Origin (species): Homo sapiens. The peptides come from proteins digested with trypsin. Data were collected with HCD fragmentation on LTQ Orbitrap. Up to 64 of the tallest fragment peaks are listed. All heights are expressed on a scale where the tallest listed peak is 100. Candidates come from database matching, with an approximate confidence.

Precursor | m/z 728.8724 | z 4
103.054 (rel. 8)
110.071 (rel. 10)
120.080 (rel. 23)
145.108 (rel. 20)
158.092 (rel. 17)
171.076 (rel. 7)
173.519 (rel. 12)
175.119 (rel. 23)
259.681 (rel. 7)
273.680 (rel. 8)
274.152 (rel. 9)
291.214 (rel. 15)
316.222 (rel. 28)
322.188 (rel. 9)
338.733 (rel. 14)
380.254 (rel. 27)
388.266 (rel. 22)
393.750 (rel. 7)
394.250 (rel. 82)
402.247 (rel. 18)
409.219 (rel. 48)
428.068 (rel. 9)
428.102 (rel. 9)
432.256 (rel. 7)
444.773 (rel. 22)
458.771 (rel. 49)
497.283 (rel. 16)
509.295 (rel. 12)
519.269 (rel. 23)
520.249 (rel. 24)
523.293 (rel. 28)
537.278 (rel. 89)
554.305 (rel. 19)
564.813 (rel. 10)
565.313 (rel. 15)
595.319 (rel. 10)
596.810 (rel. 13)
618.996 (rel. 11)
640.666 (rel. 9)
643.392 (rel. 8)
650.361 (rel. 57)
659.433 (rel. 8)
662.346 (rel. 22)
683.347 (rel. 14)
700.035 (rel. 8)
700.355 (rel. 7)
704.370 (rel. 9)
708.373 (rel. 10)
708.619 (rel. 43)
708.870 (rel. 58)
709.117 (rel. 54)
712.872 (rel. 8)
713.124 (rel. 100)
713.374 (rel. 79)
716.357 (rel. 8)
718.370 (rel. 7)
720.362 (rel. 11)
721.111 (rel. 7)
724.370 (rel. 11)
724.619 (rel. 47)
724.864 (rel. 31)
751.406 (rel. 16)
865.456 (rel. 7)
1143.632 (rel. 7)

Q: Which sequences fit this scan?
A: [iTRAQ4plex]-EK[iTRAQ4plex]LQEEM[Oxidation]LQREEAENTLQSFR - 99%

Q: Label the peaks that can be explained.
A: 120.080 immonium F, 145.108 tag ion, 158.092 y1-NH3, 175.119 y1, 273.680 b2^2+, 274.152 b1, 322.188 y2, 394.250 b4^2+, 409.219 y3, 458.771 b5^2+, 519.269 y4-H2O, 520.249 y4-NH3, 523.293 b6^2+, 537.278 y4, 596.810 b7^2+, 643.392 internal-K[iTRAQ4plex]LQE, 650.361 y5, 659.433 b3, 683.347 b14^3+, 708.373 b9-H2O^2+, 708.870 b9-NH3^2+, 712.872 parent-CH4SO^4+, 724.370 parent-H2O^4+, 724.619 parent-NH3^4+, 724.864 parent-NH3^4+ isotope, 751.406 y6, 865.456 y7

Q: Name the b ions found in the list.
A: b1, b2, b3, b4, b5, b6, b7 and b14.